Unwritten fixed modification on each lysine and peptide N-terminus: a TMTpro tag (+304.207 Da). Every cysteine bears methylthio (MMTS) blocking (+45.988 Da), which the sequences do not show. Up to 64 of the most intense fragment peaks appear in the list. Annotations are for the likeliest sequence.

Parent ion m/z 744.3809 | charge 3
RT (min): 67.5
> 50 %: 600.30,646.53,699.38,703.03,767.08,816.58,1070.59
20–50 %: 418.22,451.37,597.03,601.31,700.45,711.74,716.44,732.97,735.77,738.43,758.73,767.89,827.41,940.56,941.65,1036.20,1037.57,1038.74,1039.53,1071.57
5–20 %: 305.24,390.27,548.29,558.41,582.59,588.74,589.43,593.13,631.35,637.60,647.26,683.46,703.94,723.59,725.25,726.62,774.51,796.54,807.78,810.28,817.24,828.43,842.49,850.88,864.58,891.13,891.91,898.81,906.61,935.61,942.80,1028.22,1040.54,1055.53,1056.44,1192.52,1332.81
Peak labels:
451.37  y1 +K
600.30  y2 +C
699.38  y3 +V
827.41  y4 +Q
940.56  y5 +L
1055.53  y6 +D
1192.52  y7 +H
597.03  y7(2+)
898.81  y12(2+)
796.54  b4
588.74  b7(2+) +NEH
646.53  b8(2+) +D
703.03  b9(2+) +L
767.08  b10(2+) +Q
816.58  b11(2+) +V
891.13  b12(2+) +C
738.43  precursor-18(3+)
601.31  y2 iso1
700.45  y3 iso1
828.43  y4 iso1
Peptide matches:
* MFVNNEHDLQVCK - 0.99
Mass error: +0.7 ppm
Matched intensity: 52%
Bonds covered: 9 of 12
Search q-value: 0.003
Protein's organism: Homo sapiens
Precursor neutral mass: 2230.121 Da
Residues the ladder does not order: F2-N4, N5-E6

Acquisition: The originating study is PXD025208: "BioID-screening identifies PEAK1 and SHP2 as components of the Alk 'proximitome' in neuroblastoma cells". Sample source (organism): Homo sapiens. Digested with trypsin. Acquired on Orbitrap Fusion Lumos with CID. MS2 resolution: low (0.5 m/z tolerance).